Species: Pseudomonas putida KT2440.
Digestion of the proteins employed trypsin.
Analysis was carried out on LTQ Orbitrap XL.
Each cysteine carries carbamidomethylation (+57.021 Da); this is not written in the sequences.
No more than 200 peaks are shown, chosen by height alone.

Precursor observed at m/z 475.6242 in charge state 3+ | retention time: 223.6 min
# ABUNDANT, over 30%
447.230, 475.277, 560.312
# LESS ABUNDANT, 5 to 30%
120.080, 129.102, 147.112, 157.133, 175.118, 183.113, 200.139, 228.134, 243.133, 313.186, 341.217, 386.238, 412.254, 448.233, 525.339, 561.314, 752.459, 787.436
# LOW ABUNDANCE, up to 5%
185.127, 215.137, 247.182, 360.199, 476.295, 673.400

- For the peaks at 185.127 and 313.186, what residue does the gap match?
  The step is 128.059; glutamine (Q) has residue mass 128.059 and matches it.

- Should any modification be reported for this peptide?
  No, none to report.

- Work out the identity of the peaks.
  447.23 -> y4, 560.31 -> y5, 200.14 -> int(QV-CO), 525.34 -> b5, 412.25 -> b4, 228.13 -> int(QV), 448.23 -> y4 iso1, 175.12 -> y1, 561.31 -> y5 iso1, 787.44 -> y7, 157.13 -> a2, 341.22 -> int(QVL), 752.46 -> b7, 313.19 -> b3, 185.13 -> b2, 673.40 -> y6, 360.20 -> y3

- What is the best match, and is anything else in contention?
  {"LAQVLINLLSNAR": "confident"}